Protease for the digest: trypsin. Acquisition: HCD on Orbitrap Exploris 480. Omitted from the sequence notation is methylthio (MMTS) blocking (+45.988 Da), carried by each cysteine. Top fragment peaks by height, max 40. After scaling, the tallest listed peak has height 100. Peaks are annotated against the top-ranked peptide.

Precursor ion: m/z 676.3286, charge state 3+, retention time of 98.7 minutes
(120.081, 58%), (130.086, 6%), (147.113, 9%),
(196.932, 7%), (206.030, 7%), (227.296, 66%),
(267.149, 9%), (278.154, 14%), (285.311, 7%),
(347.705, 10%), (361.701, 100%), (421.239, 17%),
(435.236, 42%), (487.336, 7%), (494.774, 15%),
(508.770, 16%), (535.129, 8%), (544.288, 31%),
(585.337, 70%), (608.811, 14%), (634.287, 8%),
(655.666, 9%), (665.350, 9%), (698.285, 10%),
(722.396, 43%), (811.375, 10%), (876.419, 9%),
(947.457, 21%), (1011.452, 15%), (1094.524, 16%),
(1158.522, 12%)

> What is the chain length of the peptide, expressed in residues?
Residue count: 17.

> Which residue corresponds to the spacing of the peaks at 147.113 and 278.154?
Peak-to-peak difference 131.041; matches methionine (M), residue mass 131.040.

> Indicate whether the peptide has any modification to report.
Modified: yes (oxidation on M14).

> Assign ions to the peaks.
147.113 -> y_1 | 278.154 -> y_2 | 698.285 -> y_6 | 811.375 -> y_7 | 1011.452 -> y_9 | 1158.522 -> y_10 | 585.337 -> b_5 | 722.396 -> b_6 | 361.701 -> b_6^2+ | 435.236 -> b_7^2+ | 508.770 -> b_8^2+ | 544.288 -> b_9^2+ | 608.811 -> b_10^2+ | 665.350 -> b_11^2+ | 130.086 -> y_1-17 | 634.287 -> y_6-64 | 876.419 -> y_8-64 | 947.457 -> y_9-64 | 1094.524 -> y_10-64 | 120.081 -> F immonium

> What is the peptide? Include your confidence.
{"RSLLDHFFAELGTM[Oxidation]DMK": 0.98}

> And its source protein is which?
Phragmoplastin DRP1A (DRP1A, P42697), residues 554 to 570 (shared; other genes: 1).